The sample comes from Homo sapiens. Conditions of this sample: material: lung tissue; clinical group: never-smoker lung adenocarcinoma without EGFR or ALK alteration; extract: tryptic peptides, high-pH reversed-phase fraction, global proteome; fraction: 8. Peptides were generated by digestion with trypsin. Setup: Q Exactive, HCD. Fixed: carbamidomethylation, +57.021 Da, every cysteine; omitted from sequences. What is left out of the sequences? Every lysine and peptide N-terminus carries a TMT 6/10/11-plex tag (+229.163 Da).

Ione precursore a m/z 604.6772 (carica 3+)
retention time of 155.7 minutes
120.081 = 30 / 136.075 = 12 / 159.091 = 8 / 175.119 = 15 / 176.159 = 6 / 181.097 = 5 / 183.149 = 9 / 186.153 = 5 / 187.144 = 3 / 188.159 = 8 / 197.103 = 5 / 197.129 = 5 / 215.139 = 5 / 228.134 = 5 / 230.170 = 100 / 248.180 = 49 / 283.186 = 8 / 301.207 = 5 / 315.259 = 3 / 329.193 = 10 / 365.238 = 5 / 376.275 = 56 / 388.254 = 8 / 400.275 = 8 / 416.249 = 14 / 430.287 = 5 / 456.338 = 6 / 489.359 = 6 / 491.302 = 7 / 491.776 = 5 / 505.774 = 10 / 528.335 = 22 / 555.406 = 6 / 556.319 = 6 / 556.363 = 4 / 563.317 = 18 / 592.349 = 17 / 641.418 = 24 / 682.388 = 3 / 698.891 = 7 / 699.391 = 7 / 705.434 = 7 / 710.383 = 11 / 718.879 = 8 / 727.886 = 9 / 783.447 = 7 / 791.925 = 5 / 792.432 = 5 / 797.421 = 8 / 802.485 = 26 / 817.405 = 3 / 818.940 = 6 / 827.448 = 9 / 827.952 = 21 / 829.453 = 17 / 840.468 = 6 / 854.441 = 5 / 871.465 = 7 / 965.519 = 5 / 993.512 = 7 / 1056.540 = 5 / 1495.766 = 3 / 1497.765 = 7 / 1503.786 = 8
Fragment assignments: 376.275 (y_1); 491.302 (y_2); 592.349 (y_3); 705.434 (y_4); 802.485 (y_5); 698.891 (y_10^2+); 416.249 (b_1); 563.317 (b_2); 710.383 (b_3); 797.421 (b_4); 854.441 (b_5); 505.774 (b_6^2+); 718.879 (b_10^2+); 993.512 (b_6-NH3); 388.254 (a_1); 682.388 (a_3); 120.081 (immonium F); 159.091 (immonium W); 230.170 (intact tag); 699.391 (y_10^2+ M+1)
Sequence: WFFSGRPLTDK - 99%
Calculated mass: 1811.0136 Da | Intensity explained: 49% | Bonds covered: 10 of 10 | Species: Homo sapiens | Measured neutral mass: 1811.010 Da | Order not fixed by the main ion series: none